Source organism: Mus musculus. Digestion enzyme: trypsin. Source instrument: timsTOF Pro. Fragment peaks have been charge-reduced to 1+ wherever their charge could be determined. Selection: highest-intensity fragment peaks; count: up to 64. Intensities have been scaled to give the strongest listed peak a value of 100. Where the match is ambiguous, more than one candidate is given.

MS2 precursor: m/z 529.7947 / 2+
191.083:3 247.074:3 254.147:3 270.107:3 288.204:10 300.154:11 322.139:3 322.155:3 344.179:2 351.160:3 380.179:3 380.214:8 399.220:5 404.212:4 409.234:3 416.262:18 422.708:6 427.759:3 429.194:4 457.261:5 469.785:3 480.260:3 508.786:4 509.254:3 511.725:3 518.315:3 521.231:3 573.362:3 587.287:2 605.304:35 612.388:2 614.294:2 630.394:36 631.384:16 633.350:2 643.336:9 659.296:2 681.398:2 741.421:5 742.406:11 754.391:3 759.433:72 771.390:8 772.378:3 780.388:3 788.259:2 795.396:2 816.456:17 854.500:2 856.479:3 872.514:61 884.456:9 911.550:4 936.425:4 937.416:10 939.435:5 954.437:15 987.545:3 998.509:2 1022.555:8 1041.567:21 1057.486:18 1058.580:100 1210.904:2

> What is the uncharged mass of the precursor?
Neutral mass = 2 × (m/z − 1.00728) = 1057.575 Da.

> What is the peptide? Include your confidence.
- ADIEK[hydroxyisobutyryl]QIR	probable, 90%

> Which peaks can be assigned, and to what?
p 1058.580 | y5 759.433 | y6 872.514 | y4 630.394 | y3 416.262 | y5-17 742.406 | b3 300.154 | y2 288.204 | b5 643.336 | b7 884.456 | b6 771.390 | y5-18 741.421 | b4 429.194 | y7 987.545 | y6-18^2+ 427.759 | a7 856.479 | int(EK[hydroxyisobutyryl]) 344.179 | y6-18 854.500

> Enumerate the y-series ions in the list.
y2, y3, y4, y5, y6 and y7.

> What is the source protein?
Protein PML (Pml, Q60953), residues 277 to 284.

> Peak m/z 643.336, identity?
The identity of the m/z 643.336 peak is b5: the first 5 residues (ADIEK), charge 1+.